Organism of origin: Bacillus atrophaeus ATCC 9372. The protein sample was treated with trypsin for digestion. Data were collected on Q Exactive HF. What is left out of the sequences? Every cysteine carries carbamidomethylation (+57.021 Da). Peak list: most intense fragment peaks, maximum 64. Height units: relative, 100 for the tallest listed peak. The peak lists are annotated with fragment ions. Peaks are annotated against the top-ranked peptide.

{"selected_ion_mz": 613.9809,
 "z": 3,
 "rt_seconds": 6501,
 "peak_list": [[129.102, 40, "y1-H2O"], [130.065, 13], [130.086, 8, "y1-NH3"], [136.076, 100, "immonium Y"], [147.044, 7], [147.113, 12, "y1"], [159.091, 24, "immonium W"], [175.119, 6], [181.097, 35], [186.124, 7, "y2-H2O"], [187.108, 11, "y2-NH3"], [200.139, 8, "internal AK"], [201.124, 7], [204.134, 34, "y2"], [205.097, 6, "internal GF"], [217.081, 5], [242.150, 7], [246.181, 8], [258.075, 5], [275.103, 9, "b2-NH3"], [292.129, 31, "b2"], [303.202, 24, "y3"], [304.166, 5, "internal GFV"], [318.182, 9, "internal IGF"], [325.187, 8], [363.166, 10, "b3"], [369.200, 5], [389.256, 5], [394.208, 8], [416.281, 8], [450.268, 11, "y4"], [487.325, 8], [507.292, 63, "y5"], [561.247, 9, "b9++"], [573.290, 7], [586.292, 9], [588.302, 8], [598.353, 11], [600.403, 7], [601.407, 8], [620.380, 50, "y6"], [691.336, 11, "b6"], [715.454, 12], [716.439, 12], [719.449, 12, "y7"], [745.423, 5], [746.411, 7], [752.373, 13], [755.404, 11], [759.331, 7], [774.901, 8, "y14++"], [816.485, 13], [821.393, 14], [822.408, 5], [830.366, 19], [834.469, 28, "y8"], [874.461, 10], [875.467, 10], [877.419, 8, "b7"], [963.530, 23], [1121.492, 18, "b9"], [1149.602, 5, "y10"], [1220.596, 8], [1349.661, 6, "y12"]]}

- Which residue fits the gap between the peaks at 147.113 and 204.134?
  The spacing of 57.021 matches glycine (G), whose residue mass is 57.021.

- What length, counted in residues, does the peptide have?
  Its length is 16 residues.

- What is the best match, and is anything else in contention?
  YQAKEAWEDVIGFVGK
Match confidence: 99%
Other contenders: none

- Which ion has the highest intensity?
  The peak at m/z 136.076 is assigned to immonium Y, which represents the immonium ion of tyrosine.

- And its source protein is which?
  Probable cytosol aminopeptidase (pepA, A0ABN3ZFQ5), residues 246 to 261.

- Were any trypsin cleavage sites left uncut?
  1 left uncut: after K4.

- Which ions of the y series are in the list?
  y1, y2, y3, y4, y5, y6, y7, y8, y10, y12 and y14.